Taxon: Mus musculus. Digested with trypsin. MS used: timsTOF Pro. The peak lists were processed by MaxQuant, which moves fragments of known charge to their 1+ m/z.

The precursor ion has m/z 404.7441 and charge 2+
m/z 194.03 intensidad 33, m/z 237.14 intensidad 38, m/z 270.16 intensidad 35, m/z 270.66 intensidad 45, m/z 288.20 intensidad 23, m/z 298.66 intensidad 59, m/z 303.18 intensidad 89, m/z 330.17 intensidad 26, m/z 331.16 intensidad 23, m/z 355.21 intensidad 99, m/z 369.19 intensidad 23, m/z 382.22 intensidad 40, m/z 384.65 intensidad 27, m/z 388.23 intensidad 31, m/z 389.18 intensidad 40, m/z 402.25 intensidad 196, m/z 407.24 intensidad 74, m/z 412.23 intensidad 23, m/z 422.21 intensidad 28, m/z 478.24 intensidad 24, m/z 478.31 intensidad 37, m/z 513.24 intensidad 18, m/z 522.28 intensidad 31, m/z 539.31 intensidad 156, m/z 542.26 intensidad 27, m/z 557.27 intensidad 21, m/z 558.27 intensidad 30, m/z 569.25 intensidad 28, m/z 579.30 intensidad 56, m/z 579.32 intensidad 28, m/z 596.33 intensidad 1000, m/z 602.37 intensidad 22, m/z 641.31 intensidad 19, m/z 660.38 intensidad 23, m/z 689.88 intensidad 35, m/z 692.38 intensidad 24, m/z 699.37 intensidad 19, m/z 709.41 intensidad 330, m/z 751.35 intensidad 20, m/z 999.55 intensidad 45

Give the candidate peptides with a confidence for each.
VLGHVQR [secure]

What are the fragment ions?
237.14: int(HV); 270.16: y4++; 298.66: y5++; 303.18: y2; 355.21: y6++; 402.25: y3; 407.24: b4; 522.28: y4-NH3; 539.31: y4; 579.30: y5-NH3; 596.33: y5; 692.38: y6-NH3; 709.41: y6

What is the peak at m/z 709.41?
The peak at m/z 709.41 is assigned to y6, which represents the last 6 residues (LGHVQR), charge 1+.

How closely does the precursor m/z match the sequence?
The calculated value is m/z 404.7430, and the resulting error is +2.6 ppm.

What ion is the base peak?
It is y5 at m/z 596.33: the last 5 residues (GHVQR), charge 1+.